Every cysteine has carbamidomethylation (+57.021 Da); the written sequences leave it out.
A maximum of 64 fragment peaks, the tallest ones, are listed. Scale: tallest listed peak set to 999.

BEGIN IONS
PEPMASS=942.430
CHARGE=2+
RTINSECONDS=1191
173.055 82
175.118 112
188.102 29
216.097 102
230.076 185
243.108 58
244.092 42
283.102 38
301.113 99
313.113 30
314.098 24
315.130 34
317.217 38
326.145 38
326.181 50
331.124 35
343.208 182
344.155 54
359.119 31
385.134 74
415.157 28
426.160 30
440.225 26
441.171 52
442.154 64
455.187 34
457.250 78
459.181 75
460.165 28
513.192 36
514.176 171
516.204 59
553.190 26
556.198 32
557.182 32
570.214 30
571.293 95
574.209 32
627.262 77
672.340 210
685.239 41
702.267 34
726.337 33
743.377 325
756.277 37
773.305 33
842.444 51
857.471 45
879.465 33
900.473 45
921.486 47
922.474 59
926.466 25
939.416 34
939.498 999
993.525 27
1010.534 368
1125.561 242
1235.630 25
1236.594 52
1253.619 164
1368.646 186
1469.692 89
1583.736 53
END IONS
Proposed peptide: (+43.01)-EGANTDQDAPVATNNPAR
Estimated probability: 99%
Alternatives: none in contention
Calculated mass: 1882.8405 Da
Share of listed intensity explained: 79%
Bond coverage: 16 of 17
Protein match: Sialic acid-binding Ig-like lectin 9 (SIGLEC9, Q9Y336)
Position in protein: 64-81
Taxon: Homo sapiens
Residues whose order the peaks leave open: P16-A17
Assigned peaks: 173.055: b1 | 175.118: y1 | 188.102: int. NT-28 | 216.097: int. NT | 230.076: b2 | 243.108: int. GAN | 244.092: int. DQ | 283.102: b3-18 | 301.113: b3 | 313.113: int. NTD-18 | 315.130: int. QDA | 326.145: int. NNP | 326.181: y3-17 | 331.124: int. NTD | 343.208: y3 | 344.155: int. GANT | 359.119: int. DQD | 415.157: b4 | 440.225: y4-17 | 457.250: y4 | 459.181: int. NTDQ | 460.165: int. TDQD | 516.204: b5 | 571.293: y5 | 672.340: y6 | 743.377: y7 | 842.444: y8 | 921.486: y9-18 | 922.474: y9-17 | 939.498: y9 | 1010.534: y10 | 1125.561: y11 | 1236.594: y12-17 | 1253.619: y12 | 1368.646: y13 | 1469.692: y14 | 1583.736: y15

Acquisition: The sample was prepared from Homo sapiens. Sample details: clinical group: histologically normal; time: adult; material: monocytes; extract: basic reversed-phase peptide fractionation; method: basic reversed-phase fractionation, LTQ Orbitrap Elite; fraction: 06. The protein sample was treated with trypsin for digestion. Fragmentation mode: HCD.